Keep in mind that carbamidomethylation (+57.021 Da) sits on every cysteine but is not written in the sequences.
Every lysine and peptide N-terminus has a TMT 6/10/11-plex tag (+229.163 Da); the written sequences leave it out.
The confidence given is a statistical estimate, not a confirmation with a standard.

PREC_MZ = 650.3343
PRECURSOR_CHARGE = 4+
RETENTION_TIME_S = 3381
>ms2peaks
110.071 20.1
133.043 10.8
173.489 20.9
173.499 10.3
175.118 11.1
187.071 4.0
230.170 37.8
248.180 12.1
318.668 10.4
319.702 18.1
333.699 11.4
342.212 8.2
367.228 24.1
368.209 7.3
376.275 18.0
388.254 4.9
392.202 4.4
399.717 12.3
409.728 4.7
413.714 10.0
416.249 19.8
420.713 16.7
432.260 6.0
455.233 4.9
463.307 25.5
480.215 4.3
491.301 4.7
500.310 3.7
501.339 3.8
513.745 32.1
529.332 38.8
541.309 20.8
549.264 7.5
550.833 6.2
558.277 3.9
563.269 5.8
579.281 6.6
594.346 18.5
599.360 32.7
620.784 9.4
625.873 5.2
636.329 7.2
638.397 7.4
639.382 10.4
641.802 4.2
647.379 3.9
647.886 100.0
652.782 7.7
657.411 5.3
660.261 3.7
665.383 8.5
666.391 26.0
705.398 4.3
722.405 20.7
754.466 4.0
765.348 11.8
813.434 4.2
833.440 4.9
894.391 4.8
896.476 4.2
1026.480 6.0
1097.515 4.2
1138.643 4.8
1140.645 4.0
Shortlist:
  WLHCM(+15.99)TDDPPTTKPPTAR | 0.99
Elemental formula: C108[13C]8H182N28[15N]2O33S2; Calculated monoisotopic mass: 2597.3136 Da; Precursor mass error: -2.1 ppm; Bonds covered: 12 of 17; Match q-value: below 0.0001; Measured neutral mass: 2597.308 Da; Order not shown by the fragments: T6-D7, T12-K13, P14-A17
Peak identities: 175.118 (y(1)), 541.309 (y(5)), 500.310 (y(7)^2), 550.833 (y(8)^2), 599.360 (y(9)^2), 647.886 (y(10)^2), 432.260 (y(10)^3), 705.398 (y(11)^2), 813.434 (y(13)^2), 416.249 (b(1)), 529.332 (b(2)), 666.391 (b(3)), 333.699 (b(3)^2), 413.714 (b(4)^2), 652.782 (b(8)^2), 491.301 (y(7)-18^2), 388.254 (a(1)), 501.339 (a(2)), 638.397 (a(3)), 657.411 (internal PTTK), 754.466 (internal PPTTK), 110.071 (H immonium), 133.043 (C(cam) immonium), 230.170 (cleaved tag)
Probably co-isolated: HPGDFGADAQGAMSK, charge 3, m/z 649.66; its peaks: 376.275 (y(1)), 463.307 (y(2)), 594.346 (y(3)), 636.329 (b(4)), 665.383 (y(4)), 722.405 (y(5)), 1026.480 (b(8)), 1097.515 (b(9))

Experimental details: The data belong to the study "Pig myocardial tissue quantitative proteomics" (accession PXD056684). Organism of origin: Sus scrofa domesticus. The sample: strain: Large White; material: myocardial tissue. The protease used was trypsin. Mass spectrometer: Orbitrap Fusion. Fragmentation method: HCD.